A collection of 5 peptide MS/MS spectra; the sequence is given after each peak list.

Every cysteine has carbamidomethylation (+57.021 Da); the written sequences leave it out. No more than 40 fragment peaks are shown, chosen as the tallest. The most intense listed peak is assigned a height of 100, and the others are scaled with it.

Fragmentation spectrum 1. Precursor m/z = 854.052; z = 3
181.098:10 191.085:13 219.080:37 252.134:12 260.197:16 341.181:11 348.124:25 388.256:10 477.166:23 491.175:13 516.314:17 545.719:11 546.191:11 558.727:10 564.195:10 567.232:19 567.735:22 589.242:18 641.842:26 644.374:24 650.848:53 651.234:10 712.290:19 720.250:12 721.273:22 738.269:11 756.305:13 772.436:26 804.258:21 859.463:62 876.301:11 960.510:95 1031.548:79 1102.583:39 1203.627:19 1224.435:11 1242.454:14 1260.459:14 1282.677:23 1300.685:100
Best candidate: M[Oxidation]AEESSSSSSSSSPTAATSQQQQLK
P(correct): 0.99
Marked peaks:
ion	m/z
a2	191.085
b2	219.080
y2	260.197
int. PTAA	341.181
b3	348.124
y3	388.256
b4	477.166
y4	516.314
b5-H2O	546.191
b5	564.195
y12-H2O++	641.842
y5	644.374
y12++	650.848
b6	651.234
b7-H2O	720.250
b7	738.269
y6	772.436
y7	859.463
y8	960.510
y9	1031.548
y10	1102.583
y11	1203.627
b13-H2O	1242.454
b13	1260.459
y12-H2O	1282.677
y12	1300.685

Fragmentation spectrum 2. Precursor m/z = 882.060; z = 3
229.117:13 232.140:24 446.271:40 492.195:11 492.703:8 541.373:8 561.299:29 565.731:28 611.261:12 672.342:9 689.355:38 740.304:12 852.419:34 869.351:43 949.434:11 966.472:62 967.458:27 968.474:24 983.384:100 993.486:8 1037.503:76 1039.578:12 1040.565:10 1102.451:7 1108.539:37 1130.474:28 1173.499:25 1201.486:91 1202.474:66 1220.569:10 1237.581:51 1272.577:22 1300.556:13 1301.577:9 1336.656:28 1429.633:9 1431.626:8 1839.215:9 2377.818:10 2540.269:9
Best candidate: [Acetyl]-QMREMEENFAVEAANYQDTIGR
P(correct): 0.90
Marked peaks:
ion	m/z
int. VE	229.117
y2	232.140
y4	446.271
y5	561.299
y6	689.355
y7	852.419
y8-NH3	949.434
y8	966.472
y9	1037.503
y10	1108.539
y11-NH3	1220.569
y11	1237.581
y12	1336.656

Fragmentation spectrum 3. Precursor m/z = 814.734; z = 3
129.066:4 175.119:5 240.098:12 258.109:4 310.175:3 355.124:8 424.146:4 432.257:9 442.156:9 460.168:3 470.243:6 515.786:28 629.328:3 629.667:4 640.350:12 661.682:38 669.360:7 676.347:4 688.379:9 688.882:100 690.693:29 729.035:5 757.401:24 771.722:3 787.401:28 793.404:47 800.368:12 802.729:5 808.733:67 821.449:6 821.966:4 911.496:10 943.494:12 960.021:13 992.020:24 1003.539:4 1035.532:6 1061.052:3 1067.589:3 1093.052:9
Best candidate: EQDSPPM[Oxidation]KPSALDAIREETGVR
P(correct): 0.90
Marked peaks:
ion	m/z
y1	175.119
b2-H2O	240.098
b2	258.109
b3-H2O	355.124
y4	432.257
b4-H2O	442.156
b4	460.168
int. PPM[Oxidation]K	470.243
y9++	515.786
y19+++	690.693
y20+++	729.035
y14++	757.401
y21+++	771.722
precursor-CH4SO+++	793.404
precursor-H2O+++	808.733
y15++	821.449
y17-CH4SO++	911.496
y17++	943.494
y18-CH4SO++	960.021
y18++	992.020
y19-CH4SO++	1003.539
y19++	1035.532
y20-CH4SO++	1061.052
y20++	1093.052

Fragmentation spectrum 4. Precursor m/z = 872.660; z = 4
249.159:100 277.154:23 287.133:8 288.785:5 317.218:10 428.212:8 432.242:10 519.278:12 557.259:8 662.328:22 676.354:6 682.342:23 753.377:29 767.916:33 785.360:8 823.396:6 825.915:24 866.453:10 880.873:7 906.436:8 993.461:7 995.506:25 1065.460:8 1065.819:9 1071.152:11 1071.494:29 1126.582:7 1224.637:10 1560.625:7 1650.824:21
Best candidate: YLTNAYSRDEFTNTCPSDKEVEIAYSDVAK isolated at M+1
P(correct): 0.85
Marked peaks:
ion	m/z
a2	249.159
b2	277.154
int. TNA	287.133
y3	317.218
int. PSDK	428.212
y4	432.242
y5	519.278
int. PSDKE	557.259
y12++	676.354
y6	682.342
y7	753.377
y15++	825.915
y8	866.453
y9	995.506
y15	1650.824

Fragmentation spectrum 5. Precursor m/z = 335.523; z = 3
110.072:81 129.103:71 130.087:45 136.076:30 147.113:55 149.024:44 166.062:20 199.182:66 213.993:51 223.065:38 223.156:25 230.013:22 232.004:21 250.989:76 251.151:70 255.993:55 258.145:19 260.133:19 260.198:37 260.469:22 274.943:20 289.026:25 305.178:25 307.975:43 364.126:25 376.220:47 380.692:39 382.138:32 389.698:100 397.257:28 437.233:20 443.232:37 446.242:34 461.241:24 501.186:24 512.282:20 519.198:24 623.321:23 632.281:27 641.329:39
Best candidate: LLHEN[Deamidated]HLK
P(correct): 0.99
Marked peaks:
ion	m/z
immonium H	110.072
y1-H2O	129.103
y1-NH3	130.087
y1	147.113
a2	199.182
y6+++	260.133
y2	260.198
int. HEN[Deamidated]-H2O	364.126
y6-H2O++	380.692
int. HEN[Deamidated]	382.138
y6++	389.698
y3	397.257
y7-H2O++	437.233
y7++	446.242
y4	512.282
int. HEN[Deamidated]H	519.198
y5-H2O	623.321
y5	641.329

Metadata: The sample was prepared from Homo sapiens. Proteolysis: trypsin. Fragmentation was done with HCD.